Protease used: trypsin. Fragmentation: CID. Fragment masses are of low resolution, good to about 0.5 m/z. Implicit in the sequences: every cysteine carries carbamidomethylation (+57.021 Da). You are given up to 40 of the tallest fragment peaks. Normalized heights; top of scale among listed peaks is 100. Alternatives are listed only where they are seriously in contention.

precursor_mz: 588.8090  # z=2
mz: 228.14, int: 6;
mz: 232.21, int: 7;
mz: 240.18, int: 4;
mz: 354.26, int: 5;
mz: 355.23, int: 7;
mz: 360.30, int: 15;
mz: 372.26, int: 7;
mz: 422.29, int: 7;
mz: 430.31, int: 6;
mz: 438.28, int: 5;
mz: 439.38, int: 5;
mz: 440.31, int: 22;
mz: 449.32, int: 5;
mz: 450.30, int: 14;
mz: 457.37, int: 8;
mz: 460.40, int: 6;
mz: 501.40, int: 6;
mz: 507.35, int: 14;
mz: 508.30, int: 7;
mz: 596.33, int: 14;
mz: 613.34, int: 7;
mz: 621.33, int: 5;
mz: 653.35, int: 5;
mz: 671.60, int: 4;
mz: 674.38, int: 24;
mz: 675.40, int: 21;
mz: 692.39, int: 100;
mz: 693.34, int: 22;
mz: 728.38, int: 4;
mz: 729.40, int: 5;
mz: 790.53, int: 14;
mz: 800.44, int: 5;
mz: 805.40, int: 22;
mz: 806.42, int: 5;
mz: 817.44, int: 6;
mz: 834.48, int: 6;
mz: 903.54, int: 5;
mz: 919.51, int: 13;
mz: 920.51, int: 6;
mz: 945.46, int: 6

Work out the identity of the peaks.
232.21 -> y2+, 360.30 -> y3+, 507.35 -> y4+, 692.39 -> y6+, 805.40 -> y7+, 919.51 -> y8+, 460.40 -> y8++, 372.26 -> b4+, 613.34 -> b6+, 817.44 -> b8+, 945.46 -> b9+, 674.38 -> y6-H2O+, 240.18 -> b3-H2O+, 354.26 -> b4-H2O+, 355.23 -> b4-NH3+, 596.33 -> b6-NH3+, 653.35 -> b7-NH3+, 800.44 -> b8-NH3+, 457.37 -> a5+, 693.34 -> y6+ iso1, 806.42 -> y7+ iso1, 920.51 -> y8+ iso1

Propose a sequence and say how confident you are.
{"GSLNIQGFQGR": 0.99}

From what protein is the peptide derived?
DUF4097 domain-containing protein (B9G79_08675, A0A1Z3N850, Bdellovibrio bacteriovorus), residues 231 to 241.

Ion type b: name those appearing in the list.
b4, b6, b8 and b9.